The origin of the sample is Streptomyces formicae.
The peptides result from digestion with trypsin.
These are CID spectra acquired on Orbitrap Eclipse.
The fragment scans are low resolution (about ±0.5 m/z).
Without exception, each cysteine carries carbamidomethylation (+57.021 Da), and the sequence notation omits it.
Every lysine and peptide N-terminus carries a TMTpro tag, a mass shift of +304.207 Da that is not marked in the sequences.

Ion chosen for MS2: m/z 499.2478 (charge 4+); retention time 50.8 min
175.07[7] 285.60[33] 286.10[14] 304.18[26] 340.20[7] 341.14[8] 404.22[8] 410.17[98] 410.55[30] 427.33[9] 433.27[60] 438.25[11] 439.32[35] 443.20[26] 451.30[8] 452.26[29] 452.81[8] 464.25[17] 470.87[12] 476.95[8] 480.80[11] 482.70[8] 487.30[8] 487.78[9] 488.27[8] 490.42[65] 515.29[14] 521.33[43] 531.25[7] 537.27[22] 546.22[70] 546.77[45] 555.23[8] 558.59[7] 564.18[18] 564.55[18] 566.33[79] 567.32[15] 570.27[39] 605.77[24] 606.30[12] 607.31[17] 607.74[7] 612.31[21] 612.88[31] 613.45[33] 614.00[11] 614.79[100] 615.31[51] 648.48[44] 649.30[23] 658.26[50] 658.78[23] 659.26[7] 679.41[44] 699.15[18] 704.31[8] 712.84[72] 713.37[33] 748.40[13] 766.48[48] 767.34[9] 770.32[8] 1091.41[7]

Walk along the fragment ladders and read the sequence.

The precursor's neutral mass is 1992.962 Da, given m/z 499.2478 and charge 4+.

y series read C-terminus first; origin at water plus a proton (19.018):
y1 175.07: +156.05 = R
y2 304.18: +129.11 = E
y3 433.27: +129.09 = E
y4 570.27: +137.00 = H
y6 770.32: +200.05 = maybe A + E, or L/I + S, or T + V; order not shown
y ion 1091.41: +321.09 = an unresolved gap
Gap between the last y ion and the whole peptide (MH+): 902.56 = an unresolved gap

b ladder (N-terminus first), start = proton (1.007):
b1 452.26: +451.25 = F with the terminal +304.21
b2 566.33: +114.07 = N
b3 679.41: +113.08 = L/I
b4 766.48: +87.07 = S

Given the precursor mass, the b ion at 766.48 and the y ion at 1091.41 break bonds that are 137.09 apart: H

Result: FNLSH<321.09><200.05>HEER, incomplete where a mass is shown. L = Leu or Ile.

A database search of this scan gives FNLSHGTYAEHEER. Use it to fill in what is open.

321.09 = GTY (calculated 321.132)
200.05 = AE (calculated 200.080)
Total: 1992.961 Da calculated, 1992.962 Da from the precursor.

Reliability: 99%
Peak annotations: 175.07 y1+, 285.60 y4++, 304.18 y2+, 410.17 y10+++, 433.27 y3+, 439.32 y11+++, 452.26 b1+, 476.95 y12+++, 480.80 b6++, 521.33 b11+++, 531.25 b7++, 537.27 y9-H2O++, 546.22 y9++, 564.55 b12+++, 566.33 b2+, 567.32 b2+ isotope, 570.27 y4+, 605.77 y10-H2O++, 607.31 b13+++, 612.88 b8++, 614.79 y10++, 648.48 b9++, 658.26 y11++, 679.41 b3+, 712.84 b10++, 748.40 b4-H2O+, 766.48 b4+, 767.34 b4+ isotope, 770.32 y6+, 1091.41 y9+